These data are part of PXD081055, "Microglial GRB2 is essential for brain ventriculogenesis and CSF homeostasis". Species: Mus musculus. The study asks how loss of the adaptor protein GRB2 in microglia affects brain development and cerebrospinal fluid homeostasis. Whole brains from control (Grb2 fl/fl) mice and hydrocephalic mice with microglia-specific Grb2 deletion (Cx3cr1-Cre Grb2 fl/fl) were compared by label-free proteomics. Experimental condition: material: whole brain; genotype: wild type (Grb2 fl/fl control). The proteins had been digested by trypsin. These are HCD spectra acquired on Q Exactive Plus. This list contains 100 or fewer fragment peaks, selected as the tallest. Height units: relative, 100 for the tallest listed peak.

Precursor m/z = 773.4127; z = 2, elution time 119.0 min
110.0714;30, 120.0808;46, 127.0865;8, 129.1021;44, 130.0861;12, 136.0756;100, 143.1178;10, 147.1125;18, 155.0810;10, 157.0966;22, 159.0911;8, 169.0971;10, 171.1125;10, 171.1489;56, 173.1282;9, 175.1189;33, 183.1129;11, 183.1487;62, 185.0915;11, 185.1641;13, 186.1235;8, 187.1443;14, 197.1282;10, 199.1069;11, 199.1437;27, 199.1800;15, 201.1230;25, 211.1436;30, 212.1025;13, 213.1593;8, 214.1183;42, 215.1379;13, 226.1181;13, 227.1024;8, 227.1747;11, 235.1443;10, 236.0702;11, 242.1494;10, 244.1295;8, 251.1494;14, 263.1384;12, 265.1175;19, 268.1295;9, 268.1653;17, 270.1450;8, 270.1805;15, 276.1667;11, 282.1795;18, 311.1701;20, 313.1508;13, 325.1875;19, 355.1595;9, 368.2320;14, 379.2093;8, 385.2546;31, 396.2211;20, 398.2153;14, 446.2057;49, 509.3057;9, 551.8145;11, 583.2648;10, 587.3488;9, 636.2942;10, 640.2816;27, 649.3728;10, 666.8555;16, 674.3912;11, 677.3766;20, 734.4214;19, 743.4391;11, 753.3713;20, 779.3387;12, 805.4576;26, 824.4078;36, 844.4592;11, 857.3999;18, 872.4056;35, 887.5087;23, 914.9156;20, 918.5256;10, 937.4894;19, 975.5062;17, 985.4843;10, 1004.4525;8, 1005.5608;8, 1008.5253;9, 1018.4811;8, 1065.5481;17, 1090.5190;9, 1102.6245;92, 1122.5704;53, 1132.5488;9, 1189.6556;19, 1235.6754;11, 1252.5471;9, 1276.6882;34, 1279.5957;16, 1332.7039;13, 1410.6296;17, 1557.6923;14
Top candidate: VNPLGGAIALGHPLGC[+57.0215]
Match confidence: 99%
Modified residues: carbamidomethylation on C16; Formula: C68H112N20O19S; Theoretical neutral mass: 1544.8133 Da; Share of listed intensity explained: 24%; Bond coverage: 12 of 15; Observed mass: 1544.811 Da
Ions assigned: immonium H 110.0714 | a2 186.1235 | b2 214.1183 | y2 236.0702 | internal-GAI 242.1494 | internal-PLG 268.1653 | b3 311.1701 | internal-NPL 325.1875 | internal-ALGH 379.2093 | internal-PLGGA 396.2211 | y4 446.2057 | internal-PLGGAI 509.3057 | y5 583.2648 | y6 640.2816 | y14^2+ 666.8555 | y7 753.3713 | y8 824.4078 | y9 937.4894 | y10 1008.5253 | y11 1065.5481 | y12 1122.5704 | y14 1332.7039